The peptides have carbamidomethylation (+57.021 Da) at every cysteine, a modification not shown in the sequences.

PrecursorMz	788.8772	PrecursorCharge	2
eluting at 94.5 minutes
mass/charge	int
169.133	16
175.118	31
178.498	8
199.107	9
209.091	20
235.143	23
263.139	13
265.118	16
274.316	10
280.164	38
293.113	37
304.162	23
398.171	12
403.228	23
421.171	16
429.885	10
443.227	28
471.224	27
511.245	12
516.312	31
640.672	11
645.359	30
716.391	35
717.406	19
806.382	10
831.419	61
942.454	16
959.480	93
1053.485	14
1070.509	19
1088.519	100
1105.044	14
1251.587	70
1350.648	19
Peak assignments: y1 at 175.118, y2 at 304.162, y3 at 403.228, y4 at 516.312, y5 at 645.359, y6 at 716.391, y7 at 831.419, y8 at 959.480, y9 at 1088.519, y10 at 1251.587, y11 at 1350.648, y8-17 at 942.454, y9-18 at 1070.509, b2-18 at 209.091, b4-18 at 471.224, a2 at 199.107, internal VY-28 at 235.143, internal VY at 263.139, internal YE-28 at 265.118, internal YE at 293.113, internal YEQ at 421.171
Peptide matches:
#1 EPVYEQDAEIVER (99%)
Elemental formula: C68H105N17O26 | Calculated mass: 1575.7417 Da | Bond coverage: 11 of 12 | Protein: Probable S-adenosylmethionine synthase (mat, O67275) | Residues: 12-24 | Measured neutral mass: 1575.740 Da

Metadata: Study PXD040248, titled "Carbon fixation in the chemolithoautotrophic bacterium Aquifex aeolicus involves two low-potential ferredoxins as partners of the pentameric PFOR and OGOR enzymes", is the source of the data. The biological source of the sample is Aquifex aeolicus. Recorded for this sample: strain: VF5; material: cells; medium: SME mineral medium with thiosulfate under H2/CO2; time: late exponential phase; extract: total protein extract (5% SDS), S-Trap digestion. The proteins were cleaved with trypsin. The spectra come from Q Exactive, and fragmentation was by HCD.